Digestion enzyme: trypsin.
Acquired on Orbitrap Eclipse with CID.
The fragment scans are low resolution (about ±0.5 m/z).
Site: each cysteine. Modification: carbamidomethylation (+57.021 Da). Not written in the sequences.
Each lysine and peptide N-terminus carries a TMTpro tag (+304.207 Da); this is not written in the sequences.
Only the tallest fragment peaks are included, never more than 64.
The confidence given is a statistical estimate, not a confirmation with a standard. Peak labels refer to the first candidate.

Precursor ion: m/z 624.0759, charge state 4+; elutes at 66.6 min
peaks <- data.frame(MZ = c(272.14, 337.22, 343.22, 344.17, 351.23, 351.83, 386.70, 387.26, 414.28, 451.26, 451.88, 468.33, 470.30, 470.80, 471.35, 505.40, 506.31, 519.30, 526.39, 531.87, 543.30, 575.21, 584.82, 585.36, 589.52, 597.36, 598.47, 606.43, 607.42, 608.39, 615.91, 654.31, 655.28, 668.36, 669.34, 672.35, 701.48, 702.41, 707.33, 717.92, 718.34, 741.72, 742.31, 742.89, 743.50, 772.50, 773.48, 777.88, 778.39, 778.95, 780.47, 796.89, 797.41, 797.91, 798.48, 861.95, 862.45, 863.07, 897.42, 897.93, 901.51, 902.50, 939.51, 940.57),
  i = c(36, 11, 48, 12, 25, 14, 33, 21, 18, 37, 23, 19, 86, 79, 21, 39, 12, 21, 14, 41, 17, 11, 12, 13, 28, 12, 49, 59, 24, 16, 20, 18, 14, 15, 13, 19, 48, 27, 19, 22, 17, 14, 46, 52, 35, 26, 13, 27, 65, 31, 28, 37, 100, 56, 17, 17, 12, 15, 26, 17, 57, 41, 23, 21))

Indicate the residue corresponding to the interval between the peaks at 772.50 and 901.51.
Spacing 129.01 -> glutamate (E), residue mass 129.04.

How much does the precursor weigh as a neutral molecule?
Multiplying (m/z − 1.00728) by 4 gives a neutral mass of 2492.274 Da.

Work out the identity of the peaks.
y2: 272.14
y3: 343.22
y4: 414.28
y5: 543.30
y6: 672.35
y9: 939.51
y9^2: 470.30
y16^2: 796.89
y18^2: 897.42
b2: 505.40
b4: 701.48
b5: 772.50
b6: 901.51
b11^2: 707.33
b12^2: 742.31
b13^2: 778.39
b15^2: 862.45
y6-18 or y13-18^2: 654.31
b2 isotope: 506.31
b4 isotope: 702.41
b5 isotope: 773.48
b6 isotope: 902.50

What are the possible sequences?
AEPVAEPVADEAAPAVEEAAPR 0.99